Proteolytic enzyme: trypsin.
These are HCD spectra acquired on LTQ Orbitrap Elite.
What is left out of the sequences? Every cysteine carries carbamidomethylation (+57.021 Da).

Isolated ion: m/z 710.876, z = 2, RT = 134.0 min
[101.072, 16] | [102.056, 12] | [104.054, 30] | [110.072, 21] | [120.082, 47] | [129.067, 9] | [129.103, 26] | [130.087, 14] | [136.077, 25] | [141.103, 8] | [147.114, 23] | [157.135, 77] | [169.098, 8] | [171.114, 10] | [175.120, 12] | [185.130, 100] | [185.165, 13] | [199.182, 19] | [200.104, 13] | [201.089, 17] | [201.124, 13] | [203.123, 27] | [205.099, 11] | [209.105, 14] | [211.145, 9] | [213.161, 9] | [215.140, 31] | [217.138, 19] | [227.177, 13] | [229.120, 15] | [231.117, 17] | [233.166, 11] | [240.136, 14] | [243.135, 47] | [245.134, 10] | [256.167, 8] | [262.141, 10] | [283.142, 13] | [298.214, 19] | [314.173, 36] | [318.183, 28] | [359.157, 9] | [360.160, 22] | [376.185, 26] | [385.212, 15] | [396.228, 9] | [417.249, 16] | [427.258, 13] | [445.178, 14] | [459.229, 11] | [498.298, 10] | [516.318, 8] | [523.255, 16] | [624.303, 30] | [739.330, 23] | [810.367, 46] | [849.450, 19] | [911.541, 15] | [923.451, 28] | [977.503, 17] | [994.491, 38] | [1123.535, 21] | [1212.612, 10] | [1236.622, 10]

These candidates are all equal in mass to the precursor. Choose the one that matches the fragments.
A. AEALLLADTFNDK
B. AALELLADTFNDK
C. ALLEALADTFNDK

It is C, ALLEALADTFNDK. Matched b and y ions stand at 11 for A, 11 for B and 15 for C.

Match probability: 99%
Peak identities: imm(E) 102.06, imm(F) 120.08, y1-H2O 129.10, y1-NH3 130.09, y1 147.11, a2 157.14, b2 185.13, internal LL-CO 199.18, internal EA 201.09, internal LE-CO 215.14, internal LL 227.18, internal LE 243.14, internal ALA 256.17, y2 262.14, b3 298.21, internal LEA 314.17, y3-NH3 359.16, y3 376.19, internal EALA 385.21, b4 427.26, b5 498.30, y4 523.26, y5 624.30, y6 739.33, y7 810.37, y8 923.45, y9 994.49, y10 1123.54, y11 1236.62